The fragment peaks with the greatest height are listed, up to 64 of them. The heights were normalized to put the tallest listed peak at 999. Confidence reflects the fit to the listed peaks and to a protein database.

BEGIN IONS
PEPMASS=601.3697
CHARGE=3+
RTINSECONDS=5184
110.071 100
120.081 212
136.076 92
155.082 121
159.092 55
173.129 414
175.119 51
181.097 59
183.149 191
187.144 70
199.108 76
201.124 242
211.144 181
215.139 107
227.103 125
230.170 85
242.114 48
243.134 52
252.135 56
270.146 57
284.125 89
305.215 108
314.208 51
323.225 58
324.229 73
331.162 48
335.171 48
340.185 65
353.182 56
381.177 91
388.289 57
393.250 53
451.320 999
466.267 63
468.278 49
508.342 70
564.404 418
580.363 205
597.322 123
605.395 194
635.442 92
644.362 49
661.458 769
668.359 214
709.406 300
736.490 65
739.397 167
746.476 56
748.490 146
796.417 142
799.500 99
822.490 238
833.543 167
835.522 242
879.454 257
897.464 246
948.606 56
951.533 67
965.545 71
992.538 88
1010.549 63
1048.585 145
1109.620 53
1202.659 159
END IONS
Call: SIITSAAPLISSPLK[TMTpro] (firm, 99%)
Mass error: -0.7 ppm | Explained intensity: 39% | Bond coverage: 9 of 14 | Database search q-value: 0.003 | Protein match: Ankyrin-3 (Ank3, O70511) | Protein's organism: Rattus norvegicus | Observed mass: 1801.087 Da | Stretches of unproven order: S1-I2, T4-A7, P8-L9
What each peak is: [(173.129, "a2"), (201.124, "b2"), (305.215, "intact tag"), (314.208, "b3"), (324.229, "int(PLI)"), (331.162, "int(TSAA)"), (451.320, "y1"), (564.404, "y2"), (644.362, "b7"), (661.458, "y3"), (748.490, "y4"), (835.522, "y5"), (948.606, "y6")]

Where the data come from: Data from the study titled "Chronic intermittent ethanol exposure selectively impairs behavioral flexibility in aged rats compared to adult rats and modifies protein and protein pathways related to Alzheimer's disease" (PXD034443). Taxon: Rattus norvegicus. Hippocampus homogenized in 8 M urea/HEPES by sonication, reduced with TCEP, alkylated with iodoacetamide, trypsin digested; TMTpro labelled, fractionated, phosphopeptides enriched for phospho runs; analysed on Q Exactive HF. The sample: material: hippocampus; time: young adult (8 weeks old at start); tmt mix: ethanol gavage and water gavage rats; fraction: 12. Proteolysis was carried out with trypsin. The mass spectrometer used for acquisition was Q Exactive HF.